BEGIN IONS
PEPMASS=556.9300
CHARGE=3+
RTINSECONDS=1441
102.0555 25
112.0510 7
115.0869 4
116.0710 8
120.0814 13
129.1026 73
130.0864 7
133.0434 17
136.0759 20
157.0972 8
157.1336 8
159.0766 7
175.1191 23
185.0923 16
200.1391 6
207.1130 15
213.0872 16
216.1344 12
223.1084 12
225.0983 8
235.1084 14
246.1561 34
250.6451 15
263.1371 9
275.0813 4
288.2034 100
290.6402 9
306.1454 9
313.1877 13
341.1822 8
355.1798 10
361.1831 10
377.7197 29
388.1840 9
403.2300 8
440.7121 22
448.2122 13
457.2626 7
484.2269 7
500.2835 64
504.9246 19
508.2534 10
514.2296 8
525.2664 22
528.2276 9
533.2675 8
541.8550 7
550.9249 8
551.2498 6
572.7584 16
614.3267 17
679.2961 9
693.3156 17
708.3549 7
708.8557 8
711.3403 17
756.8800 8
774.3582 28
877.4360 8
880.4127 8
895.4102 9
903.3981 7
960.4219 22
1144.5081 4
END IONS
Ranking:
- PSKPDPSGEC(+57.02)NPDLR, good
PTMs: carbamidomethylation on C10 | Mass error: +6.5 ppm | Protein match: Histone-binding protein RBBP4 (RBBP4, Q09028) | Protein's organism: Homo sapiens | Observed mass: 1667.768 Da | Residues whose order the peaks leave open: P1-S2, P4-D5, P6-S7
Peak assignments: y2 = 288.2034, y4 = 500.2835, y6 = 774.3582, immonium E = 102.0555, y1 = 175.1191, y8 = 960.4219, b5 = 525.2664, immonium C(cam) = 133.0434, y5 = 614.3267, b2 = 185.0923, y10++ = 572.7584, internal-PD = 213.0872, y4++ = 250.6451, b3 = 313.1877, b9++ = 448.2122, internal-SK = 216.1344, b7++ = 355.1798, b5++ = 263.1371, b9 = 895.4102, b10++ = 528.2276, parent-H2O+++ = 550.9249, b3++ = 157.0972, y3 = 403.2300, internal-KPD = 341.1822, y7 = 903.3981, parent-NH3+++ = 551.2498, y10 = 1144.5081, internal-C(+57.02)N = 275.0813

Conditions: Taxonomy: Homo sapiens. Recorded for this sample: strain: K562; material: nuclear fraction; extract: total protein; method: nanoLC-MS/MS Q Exactive Plus, data-dependent. Tandem mass spectra were obtained by HCD.